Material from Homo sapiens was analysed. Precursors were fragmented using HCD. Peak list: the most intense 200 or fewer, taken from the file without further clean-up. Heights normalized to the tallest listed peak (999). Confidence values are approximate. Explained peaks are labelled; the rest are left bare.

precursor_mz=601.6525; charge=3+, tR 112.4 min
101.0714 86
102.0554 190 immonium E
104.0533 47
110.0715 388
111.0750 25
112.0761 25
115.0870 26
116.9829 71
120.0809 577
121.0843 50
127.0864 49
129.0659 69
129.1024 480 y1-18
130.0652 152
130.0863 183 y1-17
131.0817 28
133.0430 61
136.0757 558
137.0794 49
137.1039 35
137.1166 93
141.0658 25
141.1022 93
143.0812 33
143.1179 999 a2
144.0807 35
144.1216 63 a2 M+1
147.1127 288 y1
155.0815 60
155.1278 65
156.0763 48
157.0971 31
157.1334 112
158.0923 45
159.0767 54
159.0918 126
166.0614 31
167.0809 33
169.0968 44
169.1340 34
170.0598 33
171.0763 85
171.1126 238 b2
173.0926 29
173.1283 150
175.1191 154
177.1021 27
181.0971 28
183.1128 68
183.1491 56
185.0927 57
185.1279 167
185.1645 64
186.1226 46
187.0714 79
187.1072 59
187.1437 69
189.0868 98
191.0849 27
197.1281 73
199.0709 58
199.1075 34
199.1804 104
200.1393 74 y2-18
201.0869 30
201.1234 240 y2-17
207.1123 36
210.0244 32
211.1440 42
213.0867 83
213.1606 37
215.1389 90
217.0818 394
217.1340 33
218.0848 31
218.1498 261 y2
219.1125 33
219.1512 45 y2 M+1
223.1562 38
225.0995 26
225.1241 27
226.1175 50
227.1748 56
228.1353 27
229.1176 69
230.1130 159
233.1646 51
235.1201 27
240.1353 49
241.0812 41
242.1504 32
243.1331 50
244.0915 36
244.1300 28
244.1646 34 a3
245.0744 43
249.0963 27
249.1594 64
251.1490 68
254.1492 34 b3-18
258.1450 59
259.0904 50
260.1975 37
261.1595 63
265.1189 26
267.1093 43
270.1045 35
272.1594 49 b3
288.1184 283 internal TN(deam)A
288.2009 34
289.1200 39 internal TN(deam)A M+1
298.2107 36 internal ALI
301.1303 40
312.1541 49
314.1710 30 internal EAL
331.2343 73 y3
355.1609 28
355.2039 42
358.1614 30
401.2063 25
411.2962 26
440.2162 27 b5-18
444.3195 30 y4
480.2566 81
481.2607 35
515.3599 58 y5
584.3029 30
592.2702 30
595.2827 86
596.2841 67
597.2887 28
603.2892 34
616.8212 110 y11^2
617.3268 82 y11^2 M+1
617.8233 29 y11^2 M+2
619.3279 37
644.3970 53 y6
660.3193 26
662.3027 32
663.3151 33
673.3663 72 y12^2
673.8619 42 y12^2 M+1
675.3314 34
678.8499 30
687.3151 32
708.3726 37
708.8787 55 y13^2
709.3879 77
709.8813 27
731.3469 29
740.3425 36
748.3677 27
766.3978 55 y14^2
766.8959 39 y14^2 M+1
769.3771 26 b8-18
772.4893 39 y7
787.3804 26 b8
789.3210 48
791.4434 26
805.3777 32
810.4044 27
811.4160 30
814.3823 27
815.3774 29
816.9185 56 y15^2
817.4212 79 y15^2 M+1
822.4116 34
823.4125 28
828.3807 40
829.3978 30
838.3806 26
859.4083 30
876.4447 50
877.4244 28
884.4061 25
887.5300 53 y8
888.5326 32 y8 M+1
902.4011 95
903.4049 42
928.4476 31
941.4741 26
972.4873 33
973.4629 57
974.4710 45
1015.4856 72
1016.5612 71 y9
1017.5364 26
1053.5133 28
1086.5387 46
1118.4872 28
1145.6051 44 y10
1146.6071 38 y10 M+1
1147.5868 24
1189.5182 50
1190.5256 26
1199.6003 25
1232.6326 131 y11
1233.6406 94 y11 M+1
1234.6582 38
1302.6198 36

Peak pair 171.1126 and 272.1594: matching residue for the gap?
A difference of 101.0468 is observed; it matches threonine (T), residue mass 101.0477.

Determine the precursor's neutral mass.
(m/z − 1.00728) × 3 = 1801.936 Da.

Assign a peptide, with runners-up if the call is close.
GITN(deam)ALSEEDKEALIAK
Confidence in the match: 99%

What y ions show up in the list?
y1, y2, y3, y4, y5, y6, y7, y8, y9, y10, y11, y12, y13, y14 and y15.

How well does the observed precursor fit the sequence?
The mass error is +2.6 ppm, as the calculated m/z is 601.6509.

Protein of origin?
Bifunctional glutamate/proline--tRNA ligase (EPRS1, P07814), residues 1310 to 1326.

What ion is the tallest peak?
The m/z 143.1179 peak is a2, meaning the first 2 residues (GI), charge 1+, minus CO.